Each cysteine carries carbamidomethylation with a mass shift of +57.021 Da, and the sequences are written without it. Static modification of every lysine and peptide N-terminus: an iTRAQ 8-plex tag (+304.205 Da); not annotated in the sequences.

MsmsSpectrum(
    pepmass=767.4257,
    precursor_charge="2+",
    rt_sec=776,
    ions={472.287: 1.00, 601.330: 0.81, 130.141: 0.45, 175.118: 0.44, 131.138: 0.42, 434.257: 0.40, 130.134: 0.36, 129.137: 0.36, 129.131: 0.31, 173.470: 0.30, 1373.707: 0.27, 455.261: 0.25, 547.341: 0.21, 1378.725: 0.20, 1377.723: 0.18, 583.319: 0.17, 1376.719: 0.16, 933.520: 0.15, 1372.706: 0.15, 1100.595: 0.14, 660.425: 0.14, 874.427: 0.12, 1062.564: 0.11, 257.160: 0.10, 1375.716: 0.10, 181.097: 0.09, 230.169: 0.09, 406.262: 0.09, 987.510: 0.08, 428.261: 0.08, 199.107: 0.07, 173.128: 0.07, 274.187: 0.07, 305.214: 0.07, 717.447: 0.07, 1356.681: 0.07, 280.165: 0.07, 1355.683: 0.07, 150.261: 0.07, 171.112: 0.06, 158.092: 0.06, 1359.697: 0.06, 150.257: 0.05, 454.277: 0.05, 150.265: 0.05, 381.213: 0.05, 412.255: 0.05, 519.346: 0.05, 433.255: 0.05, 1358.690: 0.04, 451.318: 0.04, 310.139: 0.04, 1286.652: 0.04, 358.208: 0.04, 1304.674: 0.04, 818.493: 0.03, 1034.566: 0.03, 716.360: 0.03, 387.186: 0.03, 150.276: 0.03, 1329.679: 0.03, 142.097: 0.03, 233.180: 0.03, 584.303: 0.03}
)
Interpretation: EILGTDEPTVR (prob. 0.99)
Error: +1.0 ppm
Share of listed intensity explained: 53%
Bond coverage: 9 of 10
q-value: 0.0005
From protein: Phosphoglucomutase 1 (PGM1, P33401)
Protein positions: 559-569
Residues whose order the peaks leave open: P8-T9
Peak identities:
472.287	y4
601.330	y5
175.118	y1
434.257	b1
455.261	y4-NH3
547.341	b2
583.319	y5-H2O
933.520	b6
1100.595	y10
660.425	b3
874.427	y8
1062.564	b7
257.160	y2-NH3
181.097	internal PT-H2O
406.262	a1
987.510	y9
199.107	internal PT
274.187	y2
305.214	whole tag
717.447	b4
171.112	internal LG
158.092	y1-NH3
454.277	y4-H2O
519.346	a2
358.208	y3-NH3
818.493	b5
1034.566	a7
716.360	y6
387.186	internal LGTD
584.303	y5-NH3

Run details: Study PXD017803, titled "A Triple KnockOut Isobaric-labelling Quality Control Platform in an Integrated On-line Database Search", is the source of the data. Source organism: Saccharomyces cerevisiae. Proteins were digested with trypsin. Fragmentation type: HCD.